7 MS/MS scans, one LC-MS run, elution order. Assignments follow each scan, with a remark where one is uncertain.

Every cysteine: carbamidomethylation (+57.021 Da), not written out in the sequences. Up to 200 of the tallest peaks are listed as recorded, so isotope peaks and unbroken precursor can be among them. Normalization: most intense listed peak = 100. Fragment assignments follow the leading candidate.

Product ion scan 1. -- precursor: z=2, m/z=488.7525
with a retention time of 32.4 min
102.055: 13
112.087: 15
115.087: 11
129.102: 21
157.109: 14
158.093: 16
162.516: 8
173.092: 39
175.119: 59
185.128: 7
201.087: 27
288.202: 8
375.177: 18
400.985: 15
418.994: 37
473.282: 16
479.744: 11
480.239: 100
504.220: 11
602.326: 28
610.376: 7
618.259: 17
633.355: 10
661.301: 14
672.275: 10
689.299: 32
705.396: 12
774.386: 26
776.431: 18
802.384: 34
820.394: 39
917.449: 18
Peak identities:
480.239  precursor-NH3^2
175.119  y1
820.394  y6
802.384  b6
689.299  b5
602.326  y5
774.386  a6
375.177  b2
618.259  b4
473.282  y4
158.093  y1-NH3
112.087  imm. R-NH3
661.301  a5
157.109  y1-H2O
102.055  imm. E
504.220  b3
479.744  precursor-H2O^2
672.275  b5-NH3
288.202  y2
185.128  internal-AL
Best match: RW[+31.9898]ENALR - very likely, 90%
Modifications: dioxidation on W2
Share of listed intensity explained: 69%
Protein match: Respiratory supercomplex factor 2, mitochondrial (RCF2, P53721)
Location: 187-193
Observed mass: 975.490 Da

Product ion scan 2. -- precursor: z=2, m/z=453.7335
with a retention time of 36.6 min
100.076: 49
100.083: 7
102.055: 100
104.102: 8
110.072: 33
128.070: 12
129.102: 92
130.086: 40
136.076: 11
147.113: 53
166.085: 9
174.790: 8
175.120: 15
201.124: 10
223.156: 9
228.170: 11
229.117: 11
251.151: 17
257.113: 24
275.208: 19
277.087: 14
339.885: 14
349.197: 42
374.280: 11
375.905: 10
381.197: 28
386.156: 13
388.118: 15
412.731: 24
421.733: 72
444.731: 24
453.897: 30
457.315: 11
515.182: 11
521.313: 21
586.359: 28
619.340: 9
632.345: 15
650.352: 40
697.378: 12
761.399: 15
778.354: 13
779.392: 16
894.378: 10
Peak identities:
102.055  imm. E
129.102  y1-H2O
421.733  precursor-CH4SO^2
147.113  y1
100.076  a1
130.086  y1-NH3
650.352  y5
381.197  y6-H2O^2
586.359  y5-CH4SO
257.113  b2
444.731  precursor-H2O^2
521.313  y4
275.208  y2
779.392  y6
632.345  y5-H2O
761.399  y6-H2O
386.156  b3
128.070  b1
457.315  y4-CH4SO
229.117  a2
374.280  y3
515.182  b4-H2O
Best match: [+27.9949]-VEEM[+15.9949]VKK - very likely, 85%
Modifications: formylation on the N-terminus and oxidation on M4
Share of listed intensity explained: 68%
Protein match: ATP synthase subunit d, mitochondrial (ATP7, P30902)
Location: 150-156
Observed mass: 905.452 Da

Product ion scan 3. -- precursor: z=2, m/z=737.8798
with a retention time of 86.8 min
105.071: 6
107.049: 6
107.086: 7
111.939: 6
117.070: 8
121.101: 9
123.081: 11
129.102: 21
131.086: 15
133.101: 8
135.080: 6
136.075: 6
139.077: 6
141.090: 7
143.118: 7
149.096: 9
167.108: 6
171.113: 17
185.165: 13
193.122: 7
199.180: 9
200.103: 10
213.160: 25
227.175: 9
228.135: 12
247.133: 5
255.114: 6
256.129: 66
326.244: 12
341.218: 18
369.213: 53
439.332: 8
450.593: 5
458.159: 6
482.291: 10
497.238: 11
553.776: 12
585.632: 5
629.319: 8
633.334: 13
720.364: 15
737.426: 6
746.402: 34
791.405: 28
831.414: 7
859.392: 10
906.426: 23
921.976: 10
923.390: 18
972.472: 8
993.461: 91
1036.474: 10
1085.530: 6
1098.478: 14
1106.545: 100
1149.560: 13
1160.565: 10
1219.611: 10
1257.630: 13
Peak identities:
1106.545  y10
993.461  y9
256.129  b2
369.213  b3
791.405  y7
906.426  y8
341.218  a3
720.364  y6
633.334  y5
228.135  a2
553.776  y10^2
497.238  y9^2
482.291  b4
227.175  internal-LI
199.180  internal-LI-CO
Best match: [+27.9949]-NLILSDASKENSR - likely, 80%
Observed mass: 1473.745 Da

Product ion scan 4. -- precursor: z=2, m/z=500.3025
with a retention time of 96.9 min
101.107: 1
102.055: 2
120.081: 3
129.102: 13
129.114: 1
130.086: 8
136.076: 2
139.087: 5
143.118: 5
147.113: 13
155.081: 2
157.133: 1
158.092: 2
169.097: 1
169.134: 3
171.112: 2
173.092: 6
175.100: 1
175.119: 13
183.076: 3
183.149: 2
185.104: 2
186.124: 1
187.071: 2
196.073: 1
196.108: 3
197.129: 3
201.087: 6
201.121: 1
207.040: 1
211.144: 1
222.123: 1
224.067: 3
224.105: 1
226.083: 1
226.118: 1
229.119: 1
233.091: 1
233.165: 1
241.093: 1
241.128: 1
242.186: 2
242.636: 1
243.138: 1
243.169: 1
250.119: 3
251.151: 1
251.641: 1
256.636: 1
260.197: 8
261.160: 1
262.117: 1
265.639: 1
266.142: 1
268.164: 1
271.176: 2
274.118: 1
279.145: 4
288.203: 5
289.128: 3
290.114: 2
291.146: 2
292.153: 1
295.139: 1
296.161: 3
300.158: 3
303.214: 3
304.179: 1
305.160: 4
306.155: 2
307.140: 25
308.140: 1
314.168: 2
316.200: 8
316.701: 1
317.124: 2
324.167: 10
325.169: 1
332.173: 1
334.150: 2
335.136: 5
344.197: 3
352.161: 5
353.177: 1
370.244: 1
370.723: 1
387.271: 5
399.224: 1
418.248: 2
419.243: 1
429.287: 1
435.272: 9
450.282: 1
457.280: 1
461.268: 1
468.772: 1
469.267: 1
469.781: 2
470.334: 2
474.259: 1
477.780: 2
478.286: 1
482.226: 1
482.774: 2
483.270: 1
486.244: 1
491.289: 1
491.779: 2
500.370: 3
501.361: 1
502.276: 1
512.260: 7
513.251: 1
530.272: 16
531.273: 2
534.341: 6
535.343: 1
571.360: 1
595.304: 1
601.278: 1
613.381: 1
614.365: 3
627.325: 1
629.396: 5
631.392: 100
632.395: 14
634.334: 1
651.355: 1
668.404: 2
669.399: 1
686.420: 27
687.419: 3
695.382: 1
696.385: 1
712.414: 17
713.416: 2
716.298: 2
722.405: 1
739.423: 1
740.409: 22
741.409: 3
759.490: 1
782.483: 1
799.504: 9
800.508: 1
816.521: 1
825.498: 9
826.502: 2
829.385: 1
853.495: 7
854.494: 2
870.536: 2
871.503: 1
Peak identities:
740.409  b6
712.414  a6
530.272  b4
129.102  y1-H2O
147.113  y1
825.498  a7
260.197  y2
130.086  y1-NH3
853.495  b7
512.260  b4-H2O
305.160  b5-H2O^2
741.409  b6 M+1
120.081  imm. F
713.416  a6 M+1
418.248  b7-H2O^2
314.168  b5^2
854.494  b7 M+1
470.334  y4
826.502  a7 M+1
531.273  b4 M+1
185.104  b1
242.186  y2-H2O
513.251  b4-NH3
502.276  a4
265.639  b4^2
627.325  b5
332.173  b2
256.636  b4-H2O^2
129.114  imm. R
722.405  b6-H2O
243.169  y2-NH3
101.107  imm. K
304.179  a2
266.142  b4^2 M+1
Best match: [+27.9949]-RFPTPILK - likely, 75%
Observed mass: 998.590 Da

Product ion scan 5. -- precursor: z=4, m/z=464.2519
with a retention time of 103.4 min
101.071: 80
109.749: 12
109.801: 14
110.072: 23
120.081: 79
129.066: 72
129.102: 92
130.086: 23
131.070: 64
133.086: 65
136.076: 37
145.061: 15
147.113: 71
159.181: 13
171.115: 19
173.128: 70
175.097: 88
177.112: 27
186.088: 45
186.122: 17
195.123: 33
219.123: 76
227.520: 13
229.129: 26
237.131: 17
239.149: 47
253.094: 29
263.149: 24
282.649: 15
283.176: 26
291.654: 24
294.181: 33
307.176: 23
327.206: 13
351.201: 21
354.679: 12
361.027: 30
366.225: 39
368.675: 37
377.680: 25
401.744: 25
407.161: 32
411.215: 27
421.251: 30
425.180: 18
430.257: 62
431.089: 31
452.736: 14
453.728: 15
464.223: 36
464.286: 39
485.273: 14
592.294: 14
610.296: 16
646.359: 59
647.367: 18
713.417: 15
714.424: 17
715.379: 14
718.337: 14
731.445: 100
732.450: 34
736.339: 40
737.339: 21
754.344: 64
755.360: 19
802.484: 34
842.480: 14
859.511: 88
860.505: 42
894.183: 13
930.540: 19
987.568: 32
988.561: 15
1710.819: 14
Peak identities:
731.445  y7
129.102  y1-H2O
859.511  y9
120.081  imm. F
147.113  y1
754.344  b8
430.257  y9^2
186.088  internal-GAG
736.339  b8-H2O
366.225  y7^2
368.675  b8-H2O^2
802.484  y8
732.450  y7 M+1
294.181  y2
987.568  y11
421.251  y9-H2O^2
401.744  y8^2
377.680  b8^2
130.086  y1-NH3
110.072  imm. H
737.339  b8-H2O M+1
930.540  y10
425.180  internal-HDTA
714.424  y7-NH3
186.122  b2
610.296  b6
453.728  b10-H2O^2
485.273  y11-H2O^2
842.480  y9-NH3
Best match: GKHDTAGSIGAGALT[-18.0106]GALFK - very likely, 85%
Modifications: dehydration on T15
Share of listed intensity explained: 44%
Protein match: Mitochondrial import inner membrane translocase subunit TIM23 (TIM23, P32897)
Location: 171-190
Observed mass: 1852.978 Da

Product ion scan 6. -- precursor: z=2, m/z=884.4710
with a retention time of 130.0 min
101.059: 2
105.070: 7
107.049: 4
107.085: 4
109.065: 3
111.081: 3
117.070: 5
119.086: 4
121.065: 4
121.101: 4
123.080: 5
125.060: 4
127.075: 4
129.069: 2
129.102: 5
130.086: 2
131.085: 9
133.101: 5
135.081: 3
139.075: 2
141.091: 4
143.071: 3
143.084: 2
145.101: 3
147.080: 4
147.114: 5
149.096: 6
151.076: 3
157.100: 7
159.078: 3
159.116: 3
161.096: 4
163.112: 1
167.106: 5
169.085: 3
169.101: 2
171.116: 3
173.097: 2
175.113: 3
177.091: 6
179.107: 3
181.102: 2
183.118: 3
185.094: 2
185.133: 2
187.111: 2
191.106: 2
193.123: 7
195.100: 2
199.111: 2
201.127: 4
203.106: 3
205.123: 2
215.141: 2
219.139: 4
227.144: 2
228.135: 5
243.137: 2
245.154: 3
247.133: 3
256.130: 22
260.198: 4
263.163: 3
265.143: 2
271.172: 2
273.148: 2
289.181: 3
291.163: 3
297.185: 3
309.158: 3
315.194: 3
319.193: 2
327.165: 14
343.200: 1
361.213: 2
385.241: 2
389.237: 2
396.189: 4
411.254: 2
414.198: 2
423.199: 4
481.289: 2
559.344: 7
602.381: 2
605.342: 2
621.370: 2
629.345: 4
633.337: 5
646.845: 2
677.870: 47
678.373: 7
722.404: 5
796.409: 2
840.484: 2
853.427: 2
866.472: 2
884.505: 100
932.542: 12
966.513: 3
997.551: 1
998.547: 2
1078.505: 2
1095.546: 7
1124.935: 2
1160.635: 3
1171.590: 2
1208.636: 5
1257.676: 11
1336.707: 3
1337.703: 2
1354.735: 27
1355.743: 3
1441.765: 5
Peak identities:
677.870  y12^2
1354.735  y12
256.130  b2
327.165  b3
932.542  y8
1257.676  y11
559.344  y5
678.373  y12^2 M+1
147.114  y1
722.404  y6
129.102  y1-H2O
228.135  a2
1441.765  y13
633.337  internal-PPNNPI
396.189  b4-H2O
423.199  internal-PPNN
260.198  y2
629.345  y11^2
1355.743  y12 M+1
309.158  b3-H2O
1160.635  y10
1336.707  y12-H2O
389.237  y3
1337.703  y12-H2O M+1
130.086  y1-NH3
414.198  b4
Best match: [+27.9949]-NLASPPNNPIYGLELK - likely, 80%
Observed mass: 1766.927 Da

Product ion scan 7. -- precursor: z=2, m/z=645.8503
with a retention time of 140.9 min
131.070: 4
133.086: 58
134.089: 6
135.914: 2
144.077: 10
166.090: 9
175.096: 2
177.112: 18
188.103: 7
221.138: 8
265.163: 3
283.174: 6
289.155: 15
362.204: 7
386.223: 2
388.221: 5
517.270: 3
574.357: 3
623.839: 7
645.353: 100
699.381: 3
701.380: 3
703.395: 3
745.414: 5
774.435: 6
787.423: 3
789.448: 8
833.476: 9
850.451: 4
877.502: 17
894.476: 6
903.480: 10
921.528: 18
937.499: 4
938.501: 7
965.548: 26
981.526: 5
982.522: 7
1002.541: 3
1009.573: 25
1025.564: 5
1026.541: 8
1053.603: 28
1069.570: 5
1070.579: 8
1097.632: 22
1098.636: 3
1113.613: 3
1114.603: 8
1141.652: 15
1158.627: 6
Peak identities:
1097.632  y10-H2O
289.155  b2
903.480  y8
362.204  y3
774.435  y7
388.221  b3
1002.541  y9
1098.636  y10-H2O M+1
517.270  b4
703.395  y6
574.357  y5
Best match: [+27.9949]-FLVEAELVNTK - very likely, 85%
Modifications: formylation on the N-terminus
Share of listed intensity explained: 14%
Protein match: Mitochondrial inner membrane m-AAA protease component YTA10 (AFG3, P39925)
Location: 172-182
Observed mass: 1289.686 Da

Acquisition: The sample was taken from Saccharomyces cerevisiae. Experimental condition: material: mitochondria. Digestion enzyme: trypsin. What were the spectra measured on? Orbitrap Exploris 480.